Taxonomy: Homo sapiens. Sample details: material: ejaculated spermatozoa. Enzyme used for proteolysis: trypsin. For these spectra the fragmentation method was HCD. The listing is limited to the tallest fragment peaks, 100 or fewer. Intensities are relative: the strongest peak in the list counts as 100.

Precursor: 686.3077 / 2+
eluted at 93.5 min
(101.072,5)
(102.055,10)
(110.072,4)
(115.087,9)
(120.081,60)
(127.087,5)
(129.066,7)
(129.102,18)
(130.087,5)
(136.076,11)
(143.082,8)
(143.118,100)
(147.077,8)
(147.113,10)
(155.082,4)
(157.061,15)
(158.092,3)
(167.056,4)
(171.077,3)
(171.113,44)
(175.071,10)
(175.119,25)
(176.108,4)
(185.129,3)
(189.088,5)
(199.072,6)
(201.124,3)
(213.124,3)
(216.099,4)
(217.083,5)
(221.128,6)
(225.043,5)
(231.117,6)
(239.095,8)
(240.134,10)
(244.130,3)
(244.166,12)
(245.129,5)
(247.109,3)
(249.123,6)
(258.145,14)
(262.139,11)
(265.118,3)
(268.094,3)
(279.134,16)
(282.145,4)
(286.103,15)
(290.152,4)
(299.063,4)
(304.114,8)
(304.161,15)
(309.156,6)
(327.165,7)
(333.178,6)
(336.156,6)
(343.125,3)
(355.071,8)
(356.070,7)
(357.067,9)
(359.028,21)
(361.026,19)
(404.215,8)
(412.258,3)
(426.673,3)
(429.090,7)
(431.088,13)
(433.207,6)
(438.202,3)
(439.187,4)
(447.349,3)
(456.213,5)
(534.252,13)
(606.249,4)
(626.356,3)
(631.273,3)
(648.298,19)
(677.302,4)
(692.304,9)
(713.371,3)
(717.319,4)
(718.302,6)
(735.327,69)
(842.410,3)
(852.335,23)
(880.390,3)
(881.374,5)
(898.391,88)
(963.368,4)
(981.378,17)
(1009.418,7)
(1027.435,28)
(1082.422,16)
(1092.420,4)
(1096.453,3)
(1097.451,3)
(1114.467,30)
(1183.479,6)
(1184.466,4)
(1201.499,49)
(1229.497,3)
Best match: GISSQ[Deamidated]YSNTEER (99%)
PTMs: deamidation on Q5; Formula: C55H86N16O25; Error: +4.3 ppm; Intensity explained: 58%; Backbone bonds with an ion: 10 of 11; From protein: Semenogelin-1 (SEMG1, P04279); Residues: 154-165; Protein's organism: Homo sapiens; Neutral mass: 1370.601 Da; Order not shown by the fragments: G1-I2
Fragment assignments: immonium E 102.055; immonium Y 136.076; a2+ 143.118; internal SS-CO 147.077; internal SS-H2O 157.061; y1-NH3+ 158.092; b2+ 171.113; internal SS 175.071; y1+ 175.119; internal SQ[Deamidated]-CO 189.088; internal SQ[Deamidated]-H2O 199.072; internal IS 201.124; internal NT 216.099; internal SQ[Deamidated] 217.083; b3-H2O+ 240.134; b3+ 258.145; internal SSQ[Deamidated]-H2O 286.103; internal SSQ[Deamidated] 304.114; y2+ 304.161; b4-H2O+ 327.165; y3+ 433.207; b5-H2O+ 456.213; y4+ 534.252; y5-NH3+ 631.273; y5+ 648.298; prec-H2O++ 677.302; y6-H2O+ 717.319; y6-NH3+ 718.302; y6+ 735.327; y7+ 898.391; y8-H2O+ 1009.418; y8+ 1027.435; y9-H2O+ 1096.453; y9-H2O+ 13C 1097.451; y9+ 1114.467; y10-H2O+ 1183.479; y10-NH3+ 1184.466; y10+ 1201.499